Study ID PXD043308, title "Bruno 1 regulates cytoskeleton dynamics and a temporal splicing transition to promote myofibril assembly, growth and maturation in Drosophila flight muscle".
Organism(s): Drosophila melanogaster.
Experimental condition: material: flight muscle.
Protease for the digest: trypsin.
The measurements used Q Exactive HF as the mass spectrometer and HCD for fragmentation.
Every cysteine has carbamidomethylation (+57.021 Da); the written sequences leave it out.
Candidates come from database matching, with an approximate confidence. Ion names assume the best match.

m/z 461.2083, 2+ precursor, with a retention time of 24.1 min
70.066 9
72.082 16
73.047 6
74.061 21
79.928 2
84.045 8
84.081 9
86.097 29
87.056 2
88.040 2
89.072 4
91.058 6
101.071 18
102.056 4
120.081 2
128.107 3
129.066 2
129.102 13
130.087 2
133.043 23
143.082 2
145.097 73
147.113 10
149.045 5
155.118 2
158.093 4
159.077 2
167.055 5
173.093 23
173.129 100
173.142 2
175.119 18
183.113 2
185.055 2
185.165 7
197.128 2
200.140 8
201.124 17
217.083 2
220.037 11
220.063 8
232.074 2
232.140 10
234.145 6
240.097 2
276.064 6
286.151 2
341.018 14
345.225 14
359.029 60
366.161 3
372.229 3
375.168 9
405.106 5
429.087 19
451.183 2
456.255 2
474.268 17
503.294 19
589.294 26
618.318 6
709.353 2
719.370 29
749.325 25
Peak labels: 74.061 is a1 | 86.097 is imm. L/I | 88.040 is imm. D | 133.043 is imm. C(cam) | 145.097 is a2 | 158.093 is y1-NH3 | 173.093 is b2 | 175.119 is y1 | 232.140 is y2 | 345.225 is y3 | 366.161 is y6-H2O++ | 375.168 is y6++ | 405.106 is int CDQ[Deamidated] | 456.255 is y4-H2O | 474.268 is y4 | 589.294 is y5 | 749.325 is y6
Proposed peptides:
* TACDQ[Deamidated]LGR: confident
Formula: C35H60N12O15S
Monoisotopic mass: 920.4022 Da
Mass error: -0.1 ppm
Share of listed intensity explained: 40%
Observed mass: 920.402 Da
Order not shown by the fragments: T1-A2